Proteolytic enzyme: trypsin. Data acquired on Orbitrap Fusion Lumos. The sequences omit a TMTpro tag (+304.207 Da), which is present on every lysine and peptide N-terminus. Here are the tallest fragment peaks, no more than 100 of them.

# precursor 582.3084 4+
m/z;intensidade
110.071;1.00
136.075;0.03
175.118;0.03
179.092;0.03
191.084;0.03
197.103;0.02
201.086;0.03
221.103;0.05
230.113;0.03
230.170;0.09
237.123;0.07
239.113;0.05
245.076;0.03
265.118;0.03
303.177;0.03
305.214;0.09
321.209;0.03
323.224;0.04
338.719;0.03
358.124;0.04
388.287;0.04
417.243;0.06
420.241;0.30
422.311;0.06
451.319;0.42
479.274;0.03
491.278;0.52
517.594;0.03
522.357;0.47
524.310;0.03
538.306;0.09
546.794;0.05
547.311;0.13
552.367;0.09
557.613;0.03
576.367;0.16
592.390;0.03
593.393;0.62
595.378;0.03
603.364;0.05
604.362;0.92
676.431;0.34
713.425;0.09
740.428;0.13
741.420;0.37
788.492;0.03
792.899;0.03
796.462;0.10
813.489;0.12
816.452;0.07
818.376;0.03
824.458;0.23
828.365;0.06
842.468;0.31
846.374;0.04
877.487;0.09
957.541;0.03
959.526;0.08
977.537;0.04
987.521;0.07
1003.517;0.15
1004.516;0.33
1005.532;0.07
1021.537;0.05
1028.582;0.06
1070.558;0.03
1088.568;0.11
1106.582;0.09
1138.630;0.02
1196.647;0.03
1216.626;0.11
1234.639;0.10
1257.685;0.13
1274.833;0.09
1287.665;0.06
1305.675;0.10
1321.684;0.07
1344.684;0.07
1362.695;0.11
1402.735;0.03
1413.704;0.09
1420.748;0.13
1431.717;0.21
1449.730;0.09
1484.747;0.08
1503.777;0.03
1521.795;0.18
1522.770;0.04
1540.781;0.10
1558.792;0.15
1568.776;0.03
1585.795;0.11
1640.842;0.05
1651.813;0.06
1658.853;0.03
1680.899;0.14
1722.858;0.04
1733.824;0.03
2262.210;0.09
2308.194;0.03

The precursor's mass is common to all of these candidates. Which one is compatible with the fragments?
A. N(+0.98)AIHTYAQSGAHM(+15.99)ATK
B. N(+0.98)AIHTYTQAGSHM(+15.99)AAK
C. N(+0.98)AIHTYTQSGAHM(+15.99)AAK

The answer is N(+0.98)AIHTYTQAGSHM(+15.99)AAK, option B. b and y ions that find a matching peak: 13 for A, 23 for B and 20 for C.

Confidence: 0.99
Identified fragments: 110.07 -> imm H; 604.36 -> b(3); 593.39 -> y(3); 491.28 -> b(2); 522.36 -> y(2); 451.32 -> y(1); 741.42 -> b(4); 676.43 -> y(4)-CH4SO; 1004.52 -> y(7)-NH3; 842.47 -> b(5); 420.24 -> b(1); 824.46 -> b(5)-H2O; 1431.72 -> b(11)-H2O; 1521.80 -> y(12)-CH4SO; 576.37 -> a(3); 1420.75 -> y(11)-CH4SO; 740.43 -> y(4); 1257.69 -> y(10)-CH4SO; 813.49 -> y(5)-CH4SO; 1088.57 -> b(7)-H2O; 1216.63 -> b(8)-H2O; 1362.70 -> b(10); 1585.80 -> y(12); 1305.68 -> b(9); 1234.64 -> b(8); 1106.58 -> b(7); 713.43 -> a(4); 1449.73 -> b(11); 305.21 -> cleaved tag; 877.49 -> y(5); 1484.75 -> y(11); 1321.68 -> y(10); 1005.53 -> b(6); 1344.68 -> b(10)-H2O; 237.12 -> int. TY-CO; 987.52 -> b(6)-H2O; 1028.58 -> y(8)-CH4SO; 1287.67 -> b(9)-H2O; 239.11 -> int. HT; 221.10 -> int. HT-H2O; 1021.54 -> y(7); 546.79 -> y(8)++; 977.54 -> a(6); 1722.86 -> y(13); 1733.82 -> b(13); 265.12 -> int. TY; 1568.78 -> b(12)-H2O; 1658.85 -> y(13)-CH4SO; 957.54 -> y(7)-CH4SO; 136.08 -> imm Y; 230.11 -> int. TQ